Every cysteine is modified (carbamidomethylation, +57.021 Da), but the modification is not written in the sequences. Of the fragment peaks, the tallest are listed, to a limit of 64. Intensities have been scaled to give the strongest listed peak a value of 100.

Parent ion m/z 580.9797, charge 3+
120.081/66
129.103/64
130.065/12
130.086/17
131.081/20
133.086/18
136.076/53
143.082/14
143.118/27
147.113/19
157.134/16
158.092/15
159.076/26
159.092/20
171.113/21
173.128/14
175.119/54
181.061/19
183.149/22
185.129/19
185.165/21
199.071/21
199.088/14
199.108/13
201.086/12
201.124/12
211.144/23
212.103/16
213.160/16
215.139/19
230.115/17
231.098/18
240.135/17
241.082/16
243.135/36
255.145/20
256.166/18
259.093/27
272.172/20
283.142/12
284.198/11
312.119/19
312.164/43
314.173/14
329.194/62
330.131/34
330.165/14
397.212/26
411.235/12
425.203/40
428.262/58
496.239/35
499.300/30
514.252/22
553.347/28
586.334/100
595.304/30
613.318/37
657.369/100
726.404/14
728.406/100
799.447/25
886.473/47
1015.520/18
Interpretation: EEALAVLESAAASAVGPR (99%)
Precursor mass error: +6.8 ppm; Intensity explained: 73%; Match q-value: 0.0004; From protein: Multidrug efflux system protein (NITMOv2_0022, A0A0K2G680); Location: 810-827; Precursor neutral mass: 1739.917 Da; Residues the ladder does not order: L4-A5
Peak labels:
175.119	y1
272.172	y2
329.194	y3
428.262	y4
499.300	y5
586.334	y6
657.369	y7
728.406	y8
799.447	y9
886.473	y10
1015.520	y11
259.093	b2
330.131	b3
514.252	b5
613.318	b6
726.404	b7
158.092	y1-NH3
255.145	y2-NH3
312.164	y3-NH3
411.235	y4-NH3
241.082	b2-H2O
312.119	b3-H2O
425.203	b4-H2O
496.239	b5-H2O
595.304	b6-H2O
231.098	a2
131.081	int. SA-CO
143.082	int. AA
143.118	int. AV-CO
157.134	int. AL-CO
159.076	int. SA
171.113	int. AV
185.129	int. AL
185.165	int. VL-CO
201.086	int. EA
212.103	int. SAA-H2O
213.160	int. VL
215.139	int. LE-CO
230.115	int. SAA
243.135	int. LE
256.166	int. ALA
284.198	int. LAV
314.173	int. EAL
330.165	int. LES

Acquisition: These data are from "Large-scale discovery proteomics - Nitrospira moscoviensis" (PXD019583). Sample: Nitrospira moscoviensis. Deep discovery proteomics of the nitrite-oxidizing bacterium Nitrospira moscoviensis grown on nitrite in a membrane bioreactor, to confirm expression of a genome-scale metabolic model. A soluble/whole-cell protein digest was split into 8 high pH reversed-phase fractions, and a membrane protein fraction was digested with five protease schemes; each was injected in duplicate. Sample details: strain: M-1; genome: NZ_CP011801.1; material: cells; medium: NOB mineral salts medium with nitrite; setting: membrane bioreactor, steady state; extract: membrane protein fraction (DDM solubilised). Digested with trypsin. The data come from Q Exactive.